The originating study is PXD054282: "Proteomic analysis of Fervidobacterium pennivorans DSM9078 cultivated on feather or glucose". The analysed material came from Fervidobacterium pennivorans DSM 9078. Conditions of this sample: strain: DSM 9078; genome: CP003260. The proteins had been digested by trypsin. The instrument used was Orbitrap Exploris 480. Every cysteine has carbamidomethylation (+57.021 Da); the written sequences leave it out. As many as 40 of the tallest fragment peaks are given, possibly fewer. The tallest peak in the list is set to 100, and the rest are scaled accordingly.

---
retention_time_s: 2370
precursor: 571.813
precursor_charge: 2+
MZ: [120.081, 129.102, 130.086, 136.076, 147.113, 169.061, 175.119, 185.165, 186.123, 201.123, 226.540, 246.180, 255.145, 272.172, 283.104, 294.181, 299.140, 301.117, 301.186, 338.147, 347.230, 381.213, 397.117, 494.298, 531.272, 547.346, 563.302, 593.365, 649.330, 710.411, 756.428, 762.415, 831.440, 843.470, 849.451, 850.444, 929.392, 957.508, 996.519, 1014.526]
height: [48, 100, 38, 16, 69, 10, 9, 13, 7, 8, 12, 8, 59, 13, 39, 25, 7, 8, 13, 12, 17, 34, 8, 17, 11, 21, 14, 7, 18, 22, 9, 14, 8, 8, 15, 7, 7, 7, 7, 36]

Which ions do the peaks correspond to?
{"immonium F": 120.081, "y1-H2O": 129.102, "y1-NH3": 130.086, "immonium Y": 136.076, "y1": 147.113, "b2": 186.123, "int IS": 201.123, "a3": 272.172, "y2": 294.181, "y3": 381.213, "y4": 494.298, "parent-NH3²⁺": 563.302, "y5": 593.365, "b6": 649.330, "y6": 756.428, "b7": 762.415, "b8-H2O": 831.440, "y7": 843.470, "b8": 849.451, "y8": 957.508, "b9": 996.519, "y9": 1014.526}

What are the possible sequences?
#1 KGNSYVISFK (99%)

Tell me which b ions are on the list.
b2, b6, b7, b8 and b9.

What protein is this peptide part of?
Beta-glucanase/beta-glucan synthetase (Ferpe_0450, H9UAP7), residues 302 to 311.

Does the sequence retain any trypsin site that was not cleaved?
1; cleavage was missed after K1.

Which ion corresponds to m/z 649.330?
You are looking at b6 at m/z 649.330, which corresponds to the first 6 residues (KGNSYV), charge 1+.